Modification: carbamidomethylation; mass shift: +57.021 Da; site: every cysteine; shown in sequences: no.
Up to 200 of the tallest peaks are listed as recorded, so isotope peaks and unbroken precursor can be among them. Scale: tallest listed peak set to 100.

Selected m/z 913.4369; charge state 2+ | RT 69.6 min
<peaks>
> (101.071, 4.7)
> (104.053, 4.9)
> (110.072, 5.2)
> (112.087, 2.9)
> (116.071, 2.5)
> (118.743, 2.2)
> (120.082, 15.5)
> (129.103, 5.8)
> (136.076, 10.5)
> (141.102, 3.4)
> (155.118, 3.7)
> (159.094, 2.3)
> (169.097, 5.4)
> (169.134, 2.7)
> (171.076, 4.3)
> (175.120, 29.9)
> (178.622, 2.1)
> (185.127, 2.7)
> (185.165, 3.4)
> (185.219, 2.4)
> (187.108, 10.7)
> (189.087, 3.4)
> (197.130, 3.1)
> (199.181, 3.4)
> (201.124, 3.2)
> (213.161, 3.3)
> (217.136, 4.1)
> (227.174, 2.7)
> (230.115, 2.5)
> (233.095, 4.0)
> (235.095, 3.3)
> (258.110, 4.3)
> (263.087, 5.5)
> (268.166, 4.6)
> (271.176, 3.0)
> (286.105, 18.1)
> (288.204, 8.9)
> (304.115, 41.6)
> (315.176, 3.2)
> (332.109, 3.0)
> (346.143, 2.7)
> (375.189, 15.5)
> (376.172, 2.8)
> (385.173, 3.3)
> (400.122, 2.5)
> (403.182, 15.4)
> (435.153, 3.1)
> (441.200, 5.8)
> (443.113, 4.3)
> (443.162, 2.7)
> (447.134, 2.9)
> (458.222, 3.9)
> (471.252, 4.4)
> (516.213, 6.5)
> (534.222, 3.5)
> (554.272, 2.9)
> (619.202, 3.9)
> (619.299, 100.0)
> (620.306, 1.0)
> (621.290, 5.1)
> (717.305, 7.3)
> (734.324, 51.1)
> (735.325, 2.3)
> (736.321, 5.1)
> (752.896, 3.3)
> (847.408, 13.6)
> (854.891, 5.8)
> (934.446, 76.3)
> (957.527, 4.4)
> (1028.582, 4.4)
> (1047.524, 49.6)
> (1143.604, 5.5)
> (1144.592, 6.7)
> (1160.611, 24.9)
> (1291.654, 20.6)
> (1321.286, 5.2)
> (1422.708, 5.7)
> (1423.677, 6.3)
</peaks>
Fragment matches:
m/z 104.053: immonium M
m/z 112.087: immonium R-17
m/z 171.076: b2-18
m/z 175.120: y1
m/z 189.087: b2
m/z 271.176: y2-17
m/z 286.105: b3-18
m/z 288.204: y2
m/z 304.115: b3
m/z 346.143: int. DVM
m/z 375.189: a4
m/z 385.173: b4-18
m/z 403.182: b4
m/z 458.222: y8-18^2+
m/z 516.213: b5-18
m/z 534.222: b5
m/z 619.299: y5
m/z 620.306: y5 isotope
m/z 1423.677: y12
Proposed peptide: TSDVMM(+15.99)LVSINGNCLR (confidence 90%)
Elemental formula: C73H128N22O26S3 | Theoretical neutral mass: 1824.8532 Da | Precursor error: +3.3 ppm | Share of listed intensity explained: 37% | Protein match: Phospholipid/glycerol acyltransferase domain-containing protein (HMPREF9195_00819, A0AA87TFA3) | Position in protein: 209-224 | Residues whose order the peaks leave open: T1-S2, M6-N11, G12-C14

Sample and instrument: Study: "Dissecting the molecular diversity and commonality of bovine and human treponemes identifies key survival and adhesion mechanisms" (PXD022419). Conditions of this sample: material: cell pellet. Proteins were digested with trypsin. Instrument used: Q Exactive.